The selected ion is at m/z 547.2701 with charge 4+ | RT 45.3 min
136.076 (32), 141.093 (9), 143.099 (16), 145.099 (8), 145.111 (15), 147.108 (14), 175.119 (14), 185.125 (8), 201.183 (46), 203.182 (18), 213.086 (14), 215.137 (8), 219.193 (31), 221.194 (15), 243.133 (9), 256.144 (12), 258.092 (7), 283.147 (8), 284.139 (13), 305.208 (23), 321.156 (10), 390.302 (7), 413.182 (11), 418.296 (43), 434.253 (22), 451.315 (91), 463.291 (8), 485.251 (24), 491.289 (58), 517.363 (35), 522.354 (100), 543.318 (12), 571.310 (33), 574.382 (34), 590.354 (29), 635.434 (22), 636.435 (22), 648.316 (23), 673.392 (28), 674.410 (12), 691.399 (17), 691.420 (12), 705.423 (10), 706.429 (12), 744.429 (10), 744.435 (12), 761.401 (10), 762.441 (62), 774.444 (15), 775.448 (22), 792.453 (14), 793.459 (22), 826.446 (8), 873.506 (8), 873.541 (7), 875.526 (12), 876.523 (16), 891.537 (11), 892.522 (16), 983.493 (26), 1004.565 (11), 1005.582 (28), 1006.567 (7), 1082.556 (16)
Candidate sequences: {"(itraq8)-EHPWEVMPDLYFYR": "99%"}
Modified residues: an iTRAQ 8-plex tag on the N-terminus; Calculated mass: 2185.0610 Da; Cleavages seen: 8 of 13; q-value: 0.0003; Source protein: Small ribosomal subunit protein uS2 (Rpsa, P14206); Residues: 192-205; Protein's organism: Mus musculus
Peak labels:
136.076: immonium Y
175.119: y_1
243.133: y_3 2+
321.156: y_2-NH3
434.253: b_1
485.251: y_3
543.318: a_2
571.310: b_2
648.316: y_4
761.401: y_5
983.493: b_5
1082.556: b_6

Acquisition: The sample under study is from Mus musculus. Experimental condition: material: cultured fibroblast cells; time: 24 h treatment; medium: DMEM with 10% fetal bovine serum; mixed in run: normal NIH-3T3 and Ras-transformed NIH-3T3 cells treated with vehicle (DMSO), geldanamycin, PU-H71 or pochoxime A. Cleaved with trypsin. Recorded on TripleTOF 5600.